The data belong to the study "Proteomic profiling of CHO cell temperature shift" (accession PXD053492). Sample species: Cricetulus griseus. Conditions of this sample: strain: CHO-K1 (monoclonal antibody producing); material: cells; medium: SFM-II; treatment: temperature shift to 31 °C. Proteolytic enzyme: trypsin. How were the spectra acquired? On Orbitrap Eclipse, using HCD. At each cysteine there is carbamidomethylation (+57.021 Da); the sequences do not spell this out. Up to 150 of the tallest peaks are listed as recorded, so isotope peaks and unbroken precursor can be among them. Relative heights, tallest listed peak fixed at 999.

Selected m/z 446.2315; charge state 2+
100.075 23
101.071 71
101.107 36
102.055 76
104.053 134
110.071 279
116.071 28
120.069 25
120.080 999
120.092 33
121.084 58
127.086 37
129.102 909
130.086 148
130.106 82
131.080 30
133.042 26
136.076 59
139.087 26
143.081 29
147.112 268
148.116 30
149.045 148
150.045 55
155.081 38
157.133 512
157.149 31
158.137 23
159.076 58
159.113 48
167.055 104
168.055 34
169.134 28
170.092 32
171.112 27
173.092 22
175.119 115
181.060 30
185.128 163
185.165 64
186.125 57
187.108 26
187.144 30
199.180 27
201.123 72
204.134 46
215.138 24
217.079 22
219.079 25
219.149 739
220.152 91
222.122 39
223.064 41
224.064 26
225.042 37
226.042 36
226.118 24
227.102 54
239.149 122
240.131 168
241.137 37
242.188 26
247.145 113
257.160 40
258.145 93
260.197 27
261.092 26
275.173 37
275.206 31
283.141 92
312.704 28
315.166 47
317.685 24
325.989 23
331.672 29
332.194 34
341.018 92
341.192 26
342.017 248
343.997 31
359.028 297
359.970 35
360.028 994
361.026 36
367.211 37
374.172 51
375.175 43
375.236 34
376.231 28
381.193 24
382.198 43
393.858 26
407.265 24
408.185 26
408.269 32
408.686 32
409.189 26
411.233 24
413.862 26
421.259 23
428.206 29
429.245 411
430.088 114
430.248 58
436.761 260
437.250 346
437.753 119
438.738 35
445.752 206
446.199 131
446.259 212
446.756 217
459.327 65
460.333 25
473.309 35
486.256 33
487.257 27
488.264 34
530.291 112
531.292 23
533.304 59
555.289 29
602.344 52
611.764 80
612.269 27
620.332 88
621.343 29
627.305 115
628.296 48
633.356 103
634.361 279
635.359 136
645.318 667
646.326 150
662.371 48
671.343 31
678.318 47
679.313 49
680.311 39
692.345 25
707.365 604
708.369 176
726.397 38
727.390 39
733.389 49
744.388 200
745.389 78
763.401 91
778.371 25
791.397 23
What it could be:
1. FVDTPGQK [99%]
Molecular formula: C40H62N10O13
Precursor error: -1.5 ppm
Intensity explained: 37%
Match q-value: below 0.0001
Observed mass: 890.448 Da
Peak assignments: 120.080: Imm-F; 129.102: y1-H2O; 219.149: a2; 645.318: y6; 429.245: y4; 147.112: y1; 744.388: y7; 646.326: y6 M+1; 130.086: y1-NH3; 627.305: y6-H2O; 247.145: b2; 530.291: y5; 258.145: y2-NH3; 283.141: internal PGQ; 220.152: a2 M+1; 130.106: y1-H2O M+1; 745.389: y7 M+1; 101.071: Imm-Q; 430.248: y4 M+1; 121.084: Imm-F M+1; 628.296: y6-NH3; 315.166: y3-NH3; 257.160: y2-H2O; 275.173: y2; 101.107: Imm-K; 332.194: y3; 148.116: y1 M+1; 411.233: y4-H2O; 531.292: y5 M+1